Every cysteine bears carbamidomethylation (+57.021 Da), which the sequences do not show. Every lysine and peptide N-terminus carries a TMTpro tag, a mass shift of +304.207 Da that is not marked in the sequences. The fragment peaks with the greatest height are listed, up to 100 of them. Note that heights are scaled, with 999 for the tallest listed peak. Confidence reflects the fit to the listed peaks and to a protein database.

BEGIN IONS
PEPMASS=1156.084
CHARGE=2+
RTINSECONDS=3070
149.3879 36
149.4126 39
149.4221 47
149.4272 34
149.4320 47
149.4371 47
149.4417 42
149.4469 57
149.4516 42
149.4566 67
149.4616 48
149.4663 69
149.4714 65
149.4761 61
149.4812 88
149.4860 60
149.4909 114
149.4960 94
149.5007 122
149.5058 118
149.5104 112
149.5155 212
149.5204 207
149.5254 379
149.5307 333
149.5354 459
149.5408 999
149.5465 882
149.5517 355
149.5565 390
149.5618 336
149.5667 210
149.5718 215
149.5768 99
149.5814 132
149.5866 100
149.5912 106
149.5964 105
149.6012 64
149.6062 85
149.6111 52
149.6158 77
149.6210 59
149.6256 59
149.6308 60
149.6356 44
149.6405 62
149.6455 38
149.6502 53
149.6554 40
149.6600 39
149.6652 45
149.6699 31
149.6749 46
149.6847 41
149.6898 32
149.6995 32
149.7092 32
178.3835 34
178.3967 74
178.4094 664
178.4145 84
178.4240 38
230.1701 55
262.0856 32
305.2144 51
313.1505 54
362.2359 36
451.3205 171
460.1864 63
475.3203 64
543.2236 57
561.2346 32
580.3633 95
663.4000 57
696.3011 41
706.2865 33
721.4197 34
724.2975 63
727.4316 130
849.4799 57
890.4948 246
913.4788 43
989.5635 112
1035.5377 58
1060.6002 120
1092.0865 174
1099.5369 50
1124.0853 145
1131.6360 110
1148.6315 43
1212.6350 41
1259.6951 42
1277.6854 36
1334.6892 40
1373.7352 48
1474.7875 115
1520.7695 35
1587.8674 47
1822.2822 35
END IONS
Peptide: GLM(+15.99)YQWIEQDM(+15.99)EK (prob. 0.90)
Formula: C90[13C]14H161N19[15N]4O31S2
Monoisotopic mass: 2310.1521 Da
Bonds covered: 6 of 12
From protein: 5'-nucleotidase domain-containing protein 2 (NT5DC2, Q9H857)
Observed mass: 2310.153 Da
Fragment ions:
y1 451.3205
y2 580.3633
b1 362.2359
b2 475.3203
b5 913.4788
b7 1212.6350
y3-CH4SO 663.4000
y8-CH4SO 1334.6892
b4-CH4SO 721.4197
b5-CH4SO 849.4799
b8-CH4SO 1277.6854
b10-CH4SO 1520.7695
parent-CH4SO++ 1124.0853
whole tag 305.2144

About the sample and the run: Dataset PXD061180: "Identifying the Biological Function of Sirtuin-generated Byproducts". Organism(s): Homo sapiens. Sample details: strain: HCT116; material: cell lysate; extract: soluble fraction after 48-58 °C heat gradient; multiplexed treatments: water control, O-acetyl-ADP-ribose, ADP-ribose, nicotinamide, NAD, AMP (1 mM each). The proteins underwent trypsin digestion. Spectra were acquired by HCD fragmentation; the instrument was Orbitrap Fusion Lumos.